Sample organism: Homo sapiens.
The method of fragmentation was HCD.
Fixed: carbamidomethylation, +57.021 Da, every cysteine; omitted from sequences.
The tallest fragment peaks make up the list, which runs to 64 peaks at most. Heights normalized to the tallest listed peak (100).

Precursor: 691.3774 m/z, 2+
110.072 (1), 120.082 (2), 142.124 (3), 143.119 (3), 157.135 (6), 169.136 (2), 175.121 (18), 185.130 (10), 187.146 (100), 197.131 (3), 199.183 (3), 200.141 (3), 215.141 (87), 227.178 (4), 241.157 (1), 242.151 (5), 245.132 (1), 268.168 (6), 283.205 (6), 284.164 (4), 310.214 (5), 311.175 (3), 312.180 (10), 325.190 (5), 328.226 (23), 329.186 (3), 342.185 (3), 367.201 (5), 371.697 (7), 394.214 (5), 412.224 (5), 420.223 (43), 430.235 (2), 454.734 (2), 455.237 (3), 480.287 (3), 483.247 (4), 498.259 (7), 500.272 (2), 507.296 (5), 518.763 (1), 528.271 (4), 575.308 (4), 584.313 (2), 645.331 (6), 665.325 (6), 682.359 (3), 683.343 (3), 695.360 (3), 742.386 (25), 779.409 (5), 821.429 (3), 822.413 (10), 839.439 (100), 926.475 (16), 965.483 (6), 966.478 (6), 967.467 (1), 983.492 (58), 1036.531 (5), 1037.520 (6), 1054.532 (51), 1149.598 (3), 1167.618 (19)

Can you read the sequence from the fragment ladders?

The precursor ion at m/z 691.3774 carries charge 2+, so its neutral mass is 1380.740 Da.

y series read C-terminus first; origin at water plus a proton (19.018):
y1 175.121: +156.103 = R
y2 312.180: +137.059 = H
y3 498.259: +186.079 = W
y4 645.331: +147.072 = F
y5 742.386: +97.055 = P
y6 839.439: +97.053 = P
y7 926.475: +87.036 = S
y8 983.492: +57.017 = G
y9 1054.532: +71.040 = A
y10 1167.618: +113.086 = L/I
From the final y ion to the full peptide (MH+): 214.13 = a gap that could be L/I + T

b series, read from the N-terminus, starting from a proton (1.007):
b2 215.141: +214.134 = a gap that could be L/I + T
b3 328.226: +113.085 = L/I

Putting the steps together: [214.134 Da]LAGSPPFWHR. This is not a full sequence. L = Leu or Ile.

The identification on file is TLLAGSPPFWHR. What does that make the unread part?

214.134 = TL (calculated 214.132)
Whole peptide: calculated 1380.730 Da, measured 1380.740.

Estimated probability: 0.99
Peak annotations: 110.07 [immonium H] | 120.08 [immonium F] | 157.14 [internal-LA-CO] | 175.12 [y(1)] | 185.13 [internal-LA] | 187.15 [a(2)] | 197.13 [b(2)-H2O] | 199.18 [internal-LL-CO] | 215.14 [b(2)] | 227.18 [internal-LL] | 242.15 [internal-LAG] | 245.13 [internal-PF] | 310.21 [b(3)-H2O] | 312.18 [y(2)] | 328.23 [b(3)] | 329.19 [internal-LAGS] | 342.19 [internal-PPF] | 420.22 [y(6)(2+)] | 454.73 [y(7)-H2O(2+)] | 483.25 [y(8)-H2O(2+)] | 498.26 [y(3)] | 518.76 [y(9)-H2O(2+)] | 575.31 [y(10)-H2O(2+)] | 584.31 [y(10)(2+)] | 645.33 [y(4)] | 665.33 [internal-PPFWH] | 742.39 [y(5)] | 822.41 [y(6)-NH3] | 839.44 [y(6)] | 926.48 [y(7)] | 965.48 [y(8)-H2O] | 983.49 [y(8)] | 1036.53 [y(9)-H2O] | 1054.53 [y(9)] | 1149.60 [y(10)-H2O] | 1167.62 [y(10)]